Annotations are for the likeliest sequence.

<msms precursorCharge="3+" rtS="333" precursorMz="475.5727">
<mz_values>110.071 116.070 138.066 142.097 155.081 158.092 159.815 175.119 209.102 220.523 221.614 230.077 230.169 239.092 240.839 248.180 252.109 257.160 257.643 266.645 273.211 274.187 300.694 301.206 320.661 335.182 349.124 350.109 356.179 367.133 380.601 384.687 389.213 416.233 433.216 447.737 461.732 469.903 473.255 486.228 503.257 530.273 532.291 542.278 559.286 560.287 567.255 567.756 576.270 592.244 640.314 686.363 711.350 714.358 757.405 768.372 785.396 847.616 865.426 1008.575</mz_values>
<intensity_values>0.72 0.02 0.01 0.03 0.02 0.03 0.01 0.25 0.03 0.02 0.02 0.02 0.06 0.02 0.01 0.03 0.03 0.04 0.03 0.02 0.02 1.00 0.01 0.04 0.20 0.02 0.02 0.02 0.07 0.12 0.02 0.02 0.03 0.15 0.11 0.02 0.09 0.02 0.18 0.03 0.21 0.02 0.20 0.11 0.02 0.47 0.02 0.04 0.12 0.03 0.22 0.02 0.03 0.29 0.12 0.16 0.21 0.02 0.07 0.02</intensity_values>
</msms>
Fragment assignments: y2 (274.187), Imm-H (110.071), b4 (560.287), b6 (714.358), y1 (175.119), y5 (640.314), y4 (503.257), b7 (785.396), a4 (532.291), y5^2 (320.661), b3 (473.255), y7 (768.372), b2 (416.233), a7 (757.405), b10^2 (576.270), internal HND (367.133), b4-H2O (542.278), y8^2 (433.216), b8^2 (461.732), y8 (865.426), y6^2 (356.179), intact tag (230.169), y2-NH3 (257.160), b10-NH3^2 (567.756), b1 (301.206), y6 (711.350), y1-NH3 (158.092), internal AH (209.102), y3 (389.213), internal HN (252.109), y4-NH3 (486.228), internal PGAHND (592.244), a1 (273.211), internal ND (230.077), internal PG (155.081), a6 (686.363), b10-H2O^2 (567.255), y7^2 (384.687)
Assignment: [+229.1629]-ADGSPGAHNDVR
How sure: 99%
Lower-ranked matches: none
Chemical formula: C55[13C]4H94N19[15N]O21
Monoisotopic mass: 1423.7007 Da
Bond coverage: 11 of 11
Observed mass: 1423.696 Da
Order not shown by the fragments: none

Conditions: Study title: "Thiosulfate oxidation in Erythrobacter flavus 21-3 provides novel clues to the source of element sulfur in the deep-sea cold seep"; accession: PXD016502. The sample analysed here came from Qipengyuania flava. Conditions of this sample: strain: 21-3; genome: CP032228; material: cells; genotype: wild type; medium: 2216E marine broth in artificial seawater. Protein digestion was performed with trypsin. Mass spectrometer: Q Exactive Plus. Fragmentation method: HCD.